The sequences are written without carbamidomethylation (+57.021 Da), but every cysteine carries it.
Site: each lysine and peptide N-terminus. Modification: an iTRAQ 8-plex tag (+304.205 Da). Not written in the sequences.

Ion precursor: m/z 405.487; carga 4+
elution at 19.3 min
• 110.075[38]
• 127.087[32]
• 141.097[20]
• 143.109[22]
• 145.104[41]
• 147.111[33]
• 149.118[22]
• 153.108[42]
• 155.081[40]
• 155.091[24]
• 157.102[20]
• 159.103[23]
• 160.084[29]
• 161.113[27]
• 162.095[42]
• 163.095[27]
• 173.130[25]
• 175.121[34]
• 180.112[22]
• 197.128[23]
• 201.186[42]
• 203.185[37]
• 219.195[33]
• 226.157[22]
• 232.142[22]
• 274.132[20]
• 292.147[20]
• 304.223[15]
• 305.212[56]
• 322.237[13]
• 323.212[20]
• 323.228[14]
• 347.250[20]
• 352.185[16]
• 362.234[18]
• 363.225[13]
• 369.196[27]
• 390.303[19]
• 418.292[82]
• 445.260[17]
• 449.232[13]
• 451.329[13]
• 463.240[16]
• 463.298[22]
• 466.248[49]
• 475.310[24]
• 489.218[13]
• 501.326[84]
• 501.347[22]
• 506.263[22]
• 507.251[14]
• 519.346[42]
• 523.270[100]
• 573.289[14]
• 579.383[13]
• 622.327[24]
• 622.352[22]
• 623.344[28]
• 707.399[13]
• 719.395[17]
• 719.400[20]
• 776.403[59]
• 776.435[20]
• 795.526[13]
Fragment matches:
175.121,y1
232.142,y2
369.196,y3
466.248,y4
523.270,y5
622.352,y6
719.395,y7
776.403,y8
418.292,b1
519.346,b2
449.232,y4-NH3
501.326,b2-H2O
390.303,a1
305.212,cleaved tag
Sequence: ITVQPGPVGPHGR
Posterior probability: 99%
Also possible: none in contention
Modifications: only the fixed ones | Elemental formula: C65[13C]7H119N22[15N]O19 | Matched intensity: 35% | Bonds covered: 10 of 12 | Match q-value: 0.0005 | Protein's organism: Felis catus | Observed mass: 1617.919 Da

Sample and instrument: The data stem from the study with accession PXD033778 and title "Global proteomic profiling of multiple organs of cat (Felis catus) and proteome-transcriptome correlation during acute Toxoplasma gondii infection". The material is from Felis catus. Sample conditions: time: 7 days post-infection. Peptides were produced with trypsin as the protease. Instrument | TripleTOF 5600.